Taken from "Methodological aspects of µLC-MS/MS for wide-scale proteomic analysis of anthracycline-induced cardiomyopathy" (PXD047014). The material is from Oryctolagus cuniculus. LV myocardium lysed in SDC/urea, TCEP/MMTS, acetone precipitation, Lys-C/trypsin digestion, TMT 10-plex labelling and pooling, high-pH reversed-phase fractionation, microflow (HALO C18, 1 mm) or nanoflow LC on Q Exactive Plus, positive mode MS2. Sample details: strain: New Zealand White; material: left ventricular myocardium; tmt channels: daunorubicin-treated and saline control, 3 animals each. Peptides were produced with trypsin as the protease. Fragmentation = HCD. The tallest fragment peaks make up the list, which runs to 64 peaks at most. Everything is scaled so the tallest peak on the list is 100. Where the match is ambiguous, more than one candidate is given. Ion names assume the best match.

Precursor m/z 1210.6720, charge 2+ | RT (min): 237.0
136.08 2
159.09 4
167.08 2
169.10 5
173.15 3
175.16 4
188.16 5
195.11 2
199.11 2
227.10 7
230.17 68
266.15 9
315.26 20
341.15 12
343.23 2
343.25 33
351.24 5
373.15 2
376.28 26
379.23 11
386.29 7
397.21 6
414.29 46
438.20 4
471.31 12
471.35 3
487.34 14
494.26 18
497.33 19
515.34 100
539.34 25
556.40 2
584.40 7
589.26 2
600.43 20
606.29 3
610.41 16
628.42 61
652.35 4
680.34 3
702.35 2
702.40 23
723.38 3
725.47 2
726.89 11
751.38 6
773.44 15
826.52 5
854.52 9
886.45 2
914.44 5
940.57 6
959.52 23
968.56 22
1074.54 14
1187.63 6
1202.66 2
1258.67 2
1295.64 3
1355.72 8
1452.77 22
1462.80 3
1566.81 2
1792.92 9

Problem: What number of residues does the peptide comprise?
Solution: 17 residues.

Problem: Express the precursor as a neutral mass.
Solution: Evaluating 2 × (m/z − 1.00728) gives 2419.329 Da.

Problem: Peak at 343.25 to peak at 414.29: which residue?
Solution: Measured gap 71.04 versus residue mass 71.04: a match to alanine (A).

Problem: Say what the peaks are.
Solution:
m/z 515.34: b(3)
m/z 230.17: cleaved tag
m/z 628.42: b(4)
m/z 414.29: b(2)
m/z 343.25: b(1)
m/z 376.28: y(1)
m/z 539.34: y(2)
m/z 702.40: y(3)
m/z 959.52: y(5)
m/z 1452.77: y(10)
m/z 968.56: b(7)
m/z 315.26: a(1)
m/z 600.43: a(4)
m/z 497.33: b(3)-H2O
m/z 494.26: int. PPAID
m/z 610.41: b(4)-H2O
m/z 773.44: y(4)
m/z 487.34: a(3)
m/z 1074.54: y(6)
m/z 341.15: int. PEN
m/z 726.89: y(10) 2+
m/z 379.23: int. PPAI
m/z 854.52: b(6)
m/z 1792.92: y(13)
m/z 266.15: int. PPA
m/z 1355.72: y(9)
m/z 227.10: int. PE
m/z 386.29: a(2)
m/z 397.21: int. PAID
m/z 940.57: a(7)
m/z 1187.63: y(7)
m/z 826.52: a(6)
m/z 169.10: int. PA
m/z 438.20: int. PENP
m/z 159.09: imm. W
m/z 606.29: int. PENPPA
m/z 680.34: int. PPAIDW
m/z 1566.81: y(11)
m/z 1258.67: y(8)
m/z 195.11: int. PP
m/z 373.15: int. DWA
m/z 199.11: int. PE-CO
m/z 725.47: b(5)
m/z 136.08: imm. Y

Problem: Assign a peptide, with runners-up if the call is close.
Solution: (+229.16)-LATLPENPPAIDWAYYK(+229.16) (0.99)

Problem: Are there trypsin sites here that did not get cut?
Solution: Missed sites: 0.

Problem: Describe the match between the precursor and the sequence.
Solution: The calculated m/z is 1210.6669, so the error is +4.2 ppm.